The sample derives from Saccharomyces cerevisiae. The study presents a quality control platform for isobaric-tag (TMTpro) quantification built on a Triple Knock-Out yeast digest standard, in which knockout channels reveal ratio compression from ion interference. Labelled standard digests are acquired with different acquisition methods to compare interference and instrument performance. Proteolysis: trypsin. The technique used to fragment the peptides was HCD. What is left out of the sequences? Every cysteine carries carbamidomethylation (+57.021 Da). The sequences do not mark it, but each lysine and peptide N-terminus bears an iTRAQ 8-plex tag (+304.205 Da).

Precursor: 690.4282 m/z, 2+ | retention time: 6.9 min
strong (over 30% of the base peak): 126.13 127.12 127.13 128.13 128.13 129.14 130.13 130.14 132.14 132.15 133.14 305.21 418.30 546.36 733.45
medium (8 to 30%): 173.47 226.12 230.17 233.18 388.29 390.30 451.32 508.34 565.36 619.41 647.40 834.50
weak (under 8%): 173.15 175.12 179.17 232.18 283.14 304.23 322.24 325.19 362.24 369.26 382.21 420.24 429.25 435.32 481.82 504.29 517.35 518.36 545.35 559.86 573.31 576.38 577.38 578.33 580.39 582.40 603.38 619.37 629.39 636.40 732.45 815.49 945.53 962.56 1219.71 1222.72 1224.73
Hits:
- LQTPAGGK | 99%
Modifications: only the fixed ones
Chemical formula: C47[13C]14H106N16[15N]2O17
Precursor error: +1.8 ppm
Explained intensity: 22%
Taxon: Saccharomyces cerevisiae
Fragment assignments:
733.45 y5+
418.30 b1+
546.36 b2+
305.21 cleaved tag
390.30 a1+
565.36 y3+
647.40 b3+
451.32 y1+
834.50 y6+
508.34 y2+
619.41 a3+
518.36 a2+
636.40 y4+
815.49 b5+
629.39 b3-H2O+
945.53 y7-NH3+
962.56 y7+
619.37 y4-NH3+